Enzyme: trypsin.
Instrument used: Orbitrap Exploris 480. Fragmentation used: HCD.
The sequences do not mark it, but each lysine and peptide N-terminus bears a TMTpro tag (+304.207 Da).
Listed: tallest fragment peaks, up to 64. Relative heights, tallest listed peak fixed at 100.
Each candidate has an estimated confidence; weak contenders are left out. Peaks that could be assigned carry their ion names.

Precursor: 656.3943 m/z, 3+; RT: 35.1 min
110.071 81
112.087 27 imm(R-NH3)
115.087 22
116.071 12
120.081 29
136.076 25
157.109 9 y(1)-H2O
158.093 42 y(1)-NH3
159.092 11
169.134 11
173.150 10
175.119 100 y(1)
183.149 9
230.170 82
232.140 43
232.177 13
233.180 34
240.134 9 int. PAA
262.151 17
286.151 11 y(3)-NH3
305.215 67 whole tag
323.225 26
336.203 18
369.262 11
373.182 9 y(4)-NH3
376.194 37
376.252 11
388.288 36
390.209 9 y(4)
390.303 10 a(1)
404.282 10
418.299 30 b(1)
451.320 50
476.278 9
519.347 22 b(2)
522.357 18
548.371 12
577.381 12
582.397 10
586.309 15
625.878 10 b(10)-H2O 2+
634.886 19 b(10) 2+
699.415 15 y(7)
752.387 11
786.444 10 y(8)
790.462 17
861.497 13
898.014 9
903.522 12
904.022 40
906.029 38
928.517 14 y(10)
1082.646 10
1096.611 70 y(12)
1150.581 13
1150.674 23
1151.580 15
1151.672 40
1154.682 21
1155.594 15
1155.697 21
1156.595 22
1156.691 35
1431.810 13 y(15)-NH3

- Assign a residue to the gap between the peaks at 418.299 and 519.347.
  Between the peaks lies a gap of 101.048, matching threonine (T), for which the residue mass is 101.048.

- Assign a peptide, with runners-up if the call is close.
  {"LTPVRPAAASPIVSGAR": "high"}